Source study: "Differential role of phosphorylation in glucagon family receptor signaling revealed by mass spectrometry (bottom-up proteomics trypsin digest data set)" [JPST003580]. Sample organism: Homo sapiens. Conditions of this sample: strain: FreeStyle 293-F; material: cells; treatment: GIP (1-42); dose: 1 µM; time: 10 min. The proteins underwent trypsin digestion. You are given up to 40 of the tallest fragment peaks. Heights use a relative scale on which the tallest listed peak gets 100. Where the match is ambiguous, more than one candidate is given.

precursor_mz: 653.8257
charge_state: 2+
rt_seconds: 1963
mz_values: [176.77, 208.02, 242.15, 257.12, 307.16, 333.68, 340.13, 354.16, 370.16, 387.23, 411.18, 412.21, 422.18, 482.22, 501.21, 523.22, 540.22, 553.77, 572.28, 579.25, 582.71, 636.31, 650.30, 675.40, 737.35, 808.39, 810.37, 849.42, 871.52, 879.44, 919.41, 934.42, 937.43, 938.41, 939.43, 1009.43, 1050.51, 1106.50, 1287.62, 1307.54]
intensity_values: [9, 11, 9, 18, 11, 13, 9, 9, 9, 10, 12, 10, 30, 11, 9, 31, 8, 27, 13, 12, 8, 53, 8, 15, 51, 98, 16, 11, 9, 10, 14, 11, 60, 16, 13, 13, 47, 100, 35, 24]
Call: AGQLEATLTSC(cam)R (fairly confident)
Mods: carbamidomethylation on C11; Mass error: +1.6 ppm; Explained intensity: 48%; Source protein: Protein Hook homolog 2 (HOOK2, Q96ED9); Neutral mass: 1305.637 Da
Explained peaks: 808.39 = y7 | 937.43 = y8 | 636.31 = y5 | 737.35 = y6 | 1050.51 = y9 | 523.22 = y4 | 422.18 = y3 | 257.12 = b3 | 919.41 = y8-H2O | 482.22 = b5-NH3 | 242.15 = int QL